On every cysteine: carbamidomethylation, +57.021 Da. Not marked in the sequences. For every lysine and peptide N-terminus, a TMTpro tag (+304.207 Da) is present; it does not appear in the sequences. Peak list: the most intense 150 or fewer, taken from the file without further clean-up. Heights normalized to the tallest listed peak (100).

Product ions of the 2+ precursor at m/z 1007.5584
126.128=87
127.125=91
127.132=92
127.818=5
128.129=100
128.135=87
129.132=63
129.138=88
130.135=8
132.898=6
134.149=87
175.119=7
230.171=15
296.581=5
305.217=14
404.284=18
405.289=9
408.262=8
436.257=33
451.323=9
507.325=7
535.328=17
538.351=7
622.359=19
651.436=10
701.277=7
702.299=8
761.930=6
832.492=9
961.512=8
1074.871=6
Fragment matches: reporter ion 126.128 | reporter ion 127.125 | reporter ion 127.132 | reporter ion 128.129 | reporter ion 128.135 | reporter ion 129.132 | reporter ion 129.138 | reporter ion 130.135 | reporter ion 134.149 | intact tag 305.217 | a1 408.262 | b1 436.257 | y1 451.323 | a2 507.325 | b2 535.328 | y2 538.351 | b3 622.359 | y3 651.436 | b5 832.492
Candidate sequences:
1. MVSPIESAEDLSK (confident)
Formula: C75[13C]14H150N16[15N]4O29S | Share of listed intensity explained: 89% | Organism: Mus musculus | Order not shown by the fragments: P4-I5, E6-D10

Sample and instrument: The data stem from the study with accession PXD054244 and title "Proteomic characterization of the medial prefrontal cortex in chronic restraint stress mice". This sample is of Mus musculus origin. Proteins were subjected to digestion with trypsin. The peptides were measured on Orbitrap Fusion Lumos.